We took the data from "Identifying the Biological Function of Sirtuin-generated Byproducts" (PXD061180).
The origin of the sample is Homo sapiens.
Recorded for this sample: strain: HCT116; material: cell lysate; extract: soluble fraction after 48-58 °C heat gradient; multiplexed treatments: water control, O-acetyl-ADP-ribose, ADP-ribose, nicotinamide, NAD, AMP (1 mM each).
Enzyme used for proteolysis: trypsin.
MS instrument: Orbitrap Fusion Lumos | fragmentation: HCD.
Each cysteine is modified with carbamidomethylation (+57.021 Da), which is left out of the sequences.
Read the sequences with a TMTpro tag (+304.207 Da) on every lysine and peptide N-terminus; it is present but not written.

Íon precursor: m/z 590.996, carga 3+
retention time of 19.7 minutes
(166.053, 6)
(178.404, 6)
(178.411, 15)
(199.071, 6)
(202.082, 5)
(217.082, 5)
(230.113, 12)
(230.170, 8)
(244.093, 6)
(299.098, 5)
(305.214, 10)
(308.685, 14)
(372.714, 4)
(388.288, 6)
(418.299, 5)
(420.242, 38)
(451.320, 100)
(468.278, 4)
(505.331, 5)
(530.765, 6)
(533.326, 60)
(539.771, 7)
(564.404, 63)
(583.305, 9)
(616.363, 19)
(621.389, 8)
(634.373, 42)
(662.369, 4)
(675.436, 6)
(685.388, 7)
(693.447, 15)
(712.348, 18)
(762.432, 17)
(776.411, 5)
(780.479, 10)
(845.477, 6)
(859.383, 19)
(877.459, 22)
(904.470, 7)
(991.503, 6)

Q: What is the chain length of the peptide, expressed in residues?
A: 10 residues in total.

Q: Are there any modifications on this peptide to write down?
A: None.

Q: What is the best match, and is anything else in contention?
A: DITQDNSELK - 0.99

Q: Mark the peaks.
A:
- y1, 451.320
- y2, 564.404
- y3, 693.447
- y4, 780.479
- b1, 420.242
- b2, 533.326
- b3, 634.373
- b4, 762.432
- b5, 877.459
- b6, 991.503
- y3-H2O, 675.436
- b3-H2O, 616.363
- a2, 505.331
- int(SE-H2O), 199.071
- int(NS), 202.082
- int(SE), 217.082
- int(TQ), 230.113
- int(QD), 244.093
- tag ion, 305.214

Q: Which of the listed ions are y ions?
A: y1, y2, y3 and y4.

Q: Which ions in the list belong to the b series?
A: b1, b2, b3, b4, b5 and b6.

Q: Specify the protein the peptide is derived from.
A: Transmembrane anterior posterior transformation protein 1 homolog (TAPT1, Q6NXT6), residues 536 to 545.